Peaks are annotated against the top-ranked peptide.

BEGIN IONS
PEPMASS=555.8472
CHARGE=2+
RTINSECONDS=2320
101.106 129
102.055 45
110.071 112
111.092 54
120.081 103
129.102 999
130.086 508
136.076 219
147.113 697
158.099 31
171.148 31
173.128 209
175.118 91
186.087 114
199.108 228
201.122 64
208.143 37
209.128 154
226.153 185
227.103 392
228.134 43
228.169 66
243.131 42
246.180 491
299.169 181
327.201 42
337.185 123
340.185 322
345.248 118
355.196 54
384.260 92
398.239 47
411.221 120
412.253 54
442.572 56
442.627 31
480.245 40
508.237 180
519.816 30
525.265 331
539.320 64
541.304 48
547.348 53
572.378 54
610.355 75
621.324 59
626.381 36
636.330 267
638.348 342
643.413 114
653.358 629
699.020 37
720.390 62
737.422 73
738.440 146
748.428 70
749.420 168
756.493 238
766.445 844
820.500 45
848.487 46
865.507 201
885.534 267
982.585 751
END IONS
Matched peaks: 147.113 -> y1+, 246.180 -> y2+, 345.248 -> y3+, 572.378 -> y5+, 643.413 -> y6+, 756.493 -> y7+, 885.534 -> y8+, 982.585 -> y9+, 226.153 -> b2+, 355.196 -> b3+, 539.320 -> b5+, 653.358 -> b6+, 766.445 -> b7+, 865.507 -> b8+, 129.102 -> y1-H2O+, 130.086 -> y1-NH3+, 228.169 -> y2-H2O+, 626.381 -> y6-NH3+, 208.143 -> b2-H2O+, 209.128 -> b2-NH3+, 337.185 -> b3-H2O+, 636.330 -> b6-NH3+, 748.428 -> b7-H2O+, 749.420 -> b7-NH3+, 848.487 -> b8-NH3+, 101.106 -> a1+, 327.201 -> a3+, 186.087 -> internal AN, 199.108 -> internal PE-CO, 227.103 -> internal PE, 228.134 -> internal NI, 243.131 -> internal EL, 299.169 -> internal LAN, 340.185 -> internal PEL, 398.239 -> internal ANIV, 411.221 -> internal PELA, 412.253 -> internal LANI, 525.265 -> internal PELAN, 638.348 -> internal PELANI, 102.055 -> Imm-E
Sequences that fit:
1. KPELANIVVK, 0.99
Mods: none
Chemical formula: C51H91N13O14
Calculated mass: 1109.6808 Da
Mass error: -0.9 ppm
Intensity explained: 83%
Protein: Acetate kinase (ackA, A0AA87TG05)
Position in protein: 435-444
Neutral mass: 1109.680 Da

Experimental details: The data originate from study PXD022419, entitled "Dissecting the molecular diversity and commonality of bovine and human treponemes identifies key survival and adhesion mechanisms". Recorded for this sample: material: cell pellet. Peptides were produced with trypsin as the protease. Instrument = Q Exactive.